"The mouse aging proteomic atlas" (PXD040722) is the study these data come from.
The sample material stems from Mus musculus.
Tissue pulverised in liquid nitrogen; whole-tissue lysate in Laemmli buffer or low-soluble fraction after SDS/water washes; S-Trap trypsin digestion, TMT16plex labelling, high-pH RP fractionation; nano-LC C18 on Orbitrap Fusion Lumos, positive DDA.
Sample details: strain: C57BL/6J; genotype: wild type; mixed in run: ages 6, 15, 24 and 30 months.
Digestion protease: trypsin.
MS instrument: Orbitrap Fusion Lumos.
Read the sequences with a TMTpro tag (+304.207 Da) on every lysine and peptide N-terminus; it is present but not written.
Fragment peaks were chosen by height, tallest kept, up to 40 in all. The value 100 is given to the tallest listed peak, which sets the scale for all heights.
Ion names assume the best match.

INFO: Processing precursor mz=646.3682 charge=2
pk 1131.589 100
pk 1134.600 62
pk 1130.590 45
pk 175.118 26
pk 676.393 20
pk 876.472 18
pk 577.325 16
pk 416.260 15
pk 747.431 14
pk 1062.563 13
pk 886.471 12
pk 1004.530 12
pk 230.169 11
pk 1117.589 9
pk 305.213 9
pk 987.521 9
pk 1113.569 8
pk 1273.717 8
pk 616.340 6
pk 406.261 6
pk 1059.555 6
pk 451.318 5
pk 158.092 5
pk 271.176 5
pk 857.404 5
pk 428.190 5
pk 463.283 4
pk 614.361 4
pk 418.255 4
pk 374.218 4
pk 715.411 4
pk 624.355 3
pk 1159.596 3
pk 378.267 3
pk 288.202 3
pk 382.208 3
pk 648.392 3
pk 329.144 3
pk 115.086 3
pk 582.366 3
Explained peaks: y1-NH3 = 158.092; y1 = 175.118; y2-NH3 = 271.176; y2 = 288.202; tag ion = 305.213; internal AEQ = 329.144; a1 = 378.267; b1 = 406.261; y3 = 416.260; b2 = 463.283; b3 = 577.325; y5 = 616.340; b4 = 676.393; y6 = 715.411; b5 = 747.431; b6 = 876.472; y8 = 886.471; b7 = 1004.530
Rank 1: TGNVAEQLR, near certain, 99%
Mods: only the fixed ones
Molecular formula: C48[13C]7H95N15[15N]2O18
Theoretical neutral mass: 1290.7217 Da
Error: +0.1 ppm
Explained intensity: 36%
Source protein: Prostaglandin reductase 2 (Ptgr2, Q8VDQ1)
Taxon: Mus musculus
Neutral mass: 1290.722 Da
Residues whose order the peaks leave open: none